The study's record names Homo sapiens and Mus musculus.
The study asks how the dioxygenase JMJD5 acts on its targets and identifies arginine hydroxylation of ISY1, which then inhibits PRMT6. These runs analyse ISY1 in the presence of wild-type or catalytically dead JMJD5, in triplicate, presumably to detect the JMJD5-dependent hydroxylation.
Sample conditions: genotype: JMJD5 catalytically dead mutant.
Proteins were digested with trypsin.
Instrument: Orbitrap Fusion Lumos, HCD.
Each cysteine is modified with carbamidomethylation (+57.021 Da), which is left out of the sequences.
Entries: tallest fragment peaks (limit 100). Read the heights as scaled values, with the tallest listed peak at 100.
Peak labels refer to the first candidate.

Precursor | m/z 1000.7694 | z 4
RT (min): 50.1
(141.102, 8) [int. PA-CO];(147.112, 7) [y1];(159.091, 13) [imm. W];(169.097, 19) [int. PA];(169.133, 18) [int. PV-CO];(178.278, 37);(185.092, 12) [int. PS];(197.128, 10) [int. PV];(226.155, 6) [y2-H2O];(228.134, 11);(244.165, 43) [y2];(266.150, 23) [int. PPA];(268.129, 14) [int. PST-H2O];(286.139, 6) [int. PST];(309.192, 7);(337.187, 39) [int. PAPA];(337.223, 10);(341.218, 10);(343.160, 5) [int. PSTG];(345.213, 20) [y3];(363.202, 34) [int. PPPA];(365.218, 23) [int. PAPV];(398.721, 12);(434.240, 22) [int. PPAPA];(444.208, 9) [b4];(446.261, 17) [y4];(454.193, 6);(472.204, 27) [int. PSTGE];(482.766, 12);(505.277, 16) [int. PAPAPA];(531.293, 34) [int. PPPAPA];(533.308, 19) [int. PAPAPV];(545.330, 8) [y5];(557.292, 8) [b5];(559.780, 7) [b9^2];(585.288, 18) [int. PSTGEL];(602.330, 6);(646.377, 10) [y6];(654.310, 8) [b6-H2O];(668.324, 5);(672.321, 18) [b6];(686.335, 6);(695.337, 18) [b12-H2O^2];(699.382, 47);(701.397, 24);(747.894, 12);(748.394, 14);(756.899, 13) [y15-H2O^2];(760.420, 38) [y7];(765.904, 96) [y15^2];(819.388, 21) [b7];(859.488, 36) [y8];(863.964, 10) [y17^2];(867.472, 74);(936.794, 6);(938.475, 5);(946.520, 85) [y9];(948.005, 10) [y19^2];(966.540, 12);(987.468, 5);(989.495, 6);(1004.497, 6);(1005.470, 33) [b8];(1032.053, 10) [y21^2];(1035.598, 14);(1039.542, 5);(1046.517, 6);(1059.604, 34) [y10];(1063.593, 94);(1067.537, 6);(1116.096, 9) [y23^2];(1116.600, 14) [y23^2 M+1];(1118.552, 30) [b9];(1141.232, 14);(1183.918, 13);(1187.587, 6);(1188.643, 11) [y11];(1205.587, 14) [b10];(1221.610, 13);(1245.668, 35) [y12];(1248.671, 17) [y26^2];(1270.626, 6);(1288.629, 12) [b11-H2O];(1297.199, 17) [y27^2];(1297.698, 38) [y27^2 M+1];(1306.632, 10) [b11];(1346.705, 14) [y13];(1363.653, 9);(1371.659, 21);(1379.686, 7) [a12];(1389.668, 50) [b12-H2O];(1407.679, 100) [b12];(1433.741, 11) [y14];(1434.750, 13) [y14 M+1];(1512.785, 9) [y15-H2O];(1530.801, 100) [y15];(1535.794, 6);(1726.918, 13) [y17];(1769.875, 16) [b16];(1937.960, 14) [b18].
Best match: KAEDLDFWLSTTPPPAPAPAPAPVPSTGELSVNTVTTPK
Assignment confidence: firm
Mods: none | Formula: C182H283N43O58 | Precursor mass error: -0.8 ppm | Matched intensity: 73% | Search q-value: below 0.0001 | Protein: Isoform 5 of AP-3 complex subunit delta-1 (AP3D1, O14617-5) | Organism: Homo sapiens